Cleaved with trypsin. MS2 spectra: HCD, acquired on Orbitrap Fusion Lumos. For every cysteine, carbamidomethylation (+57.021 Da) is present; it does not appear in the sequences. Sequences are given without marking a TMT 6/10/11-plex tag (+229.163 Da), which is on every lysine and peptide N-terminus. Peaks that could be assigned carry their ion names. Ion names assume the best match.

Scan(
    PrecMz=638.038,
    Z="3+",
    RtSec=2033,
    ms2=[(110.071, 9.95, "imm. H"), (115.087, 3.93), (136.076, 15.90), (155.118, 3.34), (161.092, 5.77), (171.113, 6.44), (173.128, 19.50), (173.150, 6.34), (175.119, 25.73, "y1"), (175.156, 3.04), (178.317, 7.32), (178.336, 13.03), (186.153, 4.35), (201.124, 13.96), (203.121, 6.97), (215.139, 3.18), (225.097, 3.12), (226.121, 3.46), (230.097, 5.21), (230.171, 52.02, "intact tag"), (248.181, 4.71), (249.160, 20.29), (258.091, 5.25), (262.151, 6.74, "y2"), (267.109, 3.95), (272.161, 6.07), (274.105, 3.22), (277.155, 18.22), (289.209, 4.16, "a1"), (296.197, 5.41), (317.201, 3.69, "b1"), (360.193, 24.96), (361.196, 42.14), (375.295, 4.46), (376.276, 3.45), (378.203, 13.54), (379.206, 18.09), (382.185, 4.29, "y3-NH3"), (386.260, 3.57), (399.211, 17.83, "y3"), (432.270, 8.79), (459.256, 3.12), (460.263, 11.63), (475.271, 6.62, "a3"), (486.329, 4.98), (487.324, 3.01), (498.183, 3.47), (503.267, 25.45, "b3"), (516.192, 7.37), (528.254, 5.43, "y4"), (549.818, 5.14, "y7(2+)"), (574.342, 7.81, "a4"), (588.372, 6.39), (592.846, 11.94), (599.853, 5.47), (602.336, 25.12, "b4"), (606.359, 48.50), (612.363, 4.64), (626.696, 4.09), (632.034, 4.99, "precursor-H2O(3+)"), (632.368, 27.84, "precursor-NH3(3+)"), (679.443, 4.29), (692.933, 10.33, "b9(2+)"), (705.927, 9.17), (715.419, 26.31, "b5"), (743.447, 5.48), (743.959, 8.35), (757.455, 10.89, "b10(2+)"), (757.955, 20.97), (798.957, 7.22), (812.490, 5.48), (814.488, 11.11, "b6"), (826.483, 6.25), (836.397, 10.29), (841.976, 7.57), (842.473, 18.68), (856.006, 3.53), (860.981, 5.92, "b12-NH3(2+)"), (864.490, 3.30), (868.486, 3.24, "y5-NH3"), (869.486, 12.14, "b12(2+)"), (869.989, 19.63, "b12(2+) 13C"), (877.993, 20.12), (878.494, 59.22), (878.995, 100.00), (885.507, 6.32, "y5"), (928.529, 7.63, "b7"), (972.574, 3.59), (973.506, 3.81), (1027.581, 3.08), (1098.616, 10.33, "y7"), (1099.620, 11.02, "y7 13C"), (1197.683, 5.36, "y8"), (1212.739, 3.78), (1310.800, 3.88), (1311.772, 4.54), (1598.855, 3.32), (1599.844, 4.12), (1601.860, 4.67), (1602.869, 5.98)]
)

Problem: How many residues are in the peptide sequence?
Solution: 13 residues.

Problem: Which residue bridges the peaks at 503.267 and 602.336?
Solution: A gap of 99.069 fits valine (V), residue mass 99.068.

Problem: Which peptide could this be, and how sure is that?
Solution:
1. SGEVLVNVKEHSR (99%)

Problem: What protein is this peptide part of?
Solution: Eukaryotic translation initiation factor 3 subunit I (EIF3I, Q13347), residues 177 to 189.